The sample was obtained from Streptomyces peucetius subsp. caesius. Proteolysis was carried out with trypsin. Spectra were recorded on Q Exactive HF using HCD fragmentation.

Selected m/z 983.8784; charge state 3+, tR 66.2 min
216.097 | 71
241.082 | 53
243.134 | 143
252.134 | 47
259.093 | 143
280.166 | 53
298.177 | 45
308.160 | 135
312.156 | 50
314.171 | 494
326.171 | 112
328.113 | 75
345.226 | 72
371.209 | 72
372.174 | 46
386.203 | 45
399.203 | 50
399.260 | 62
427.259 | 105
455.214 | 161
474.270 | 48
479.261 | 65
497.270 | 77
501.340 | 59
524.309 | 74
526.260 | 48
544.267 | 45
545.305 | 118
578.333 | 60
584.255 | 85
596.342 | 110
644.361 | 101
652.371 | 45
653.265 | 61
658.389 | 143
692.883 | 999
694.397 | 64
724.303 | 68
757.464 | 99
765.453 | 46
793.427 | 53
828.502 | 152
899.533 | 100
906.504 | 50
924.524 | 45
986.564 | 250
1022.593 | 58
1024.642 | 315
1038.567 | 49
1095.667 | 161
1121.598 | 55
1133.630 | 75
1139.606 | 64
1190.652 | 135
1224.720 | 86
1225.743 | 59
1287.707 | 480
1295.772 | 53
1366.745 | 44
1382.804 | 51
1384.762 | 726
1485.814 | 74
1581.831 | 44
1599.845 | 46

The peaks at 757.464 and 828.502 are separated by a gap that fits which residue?
For a gap of 71.038, the match is alanine (A), with residue mass 71.037.

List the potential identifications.
LAELPLGGTAVGTGINTPPGFSAAVIAEVAR
Confidence: very high, 98%
Other candidates: none found

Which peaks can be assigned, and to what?
216.10 is int NT, 243.13 is int EL, 252.13 is int PPG, 314.17 is b3, 345.23 is y3, 386.20 is int TGIN, 399.20 is int PPGF, 399.26 is a4, 427.26 is b4, 474.27 is y4, 497.27 is int PLGGTA, 524.31 is b5, 545.31 is y5, 644.36 is y13 2+, 658.39 is y6, 692.88 is y14 2+, 757.46 is y7, 828.50 is y8, 899.53 is y9, 986.56 is y10, 1022.59 is b11, 1133.63 is y11, 1190.65 is y12, 1287.71 is y13, 1366.75 is y14-H2O, 1384.76 is y14, 1485.81 is y15, 1581.83 is y16-H2O, 1599.85 is y16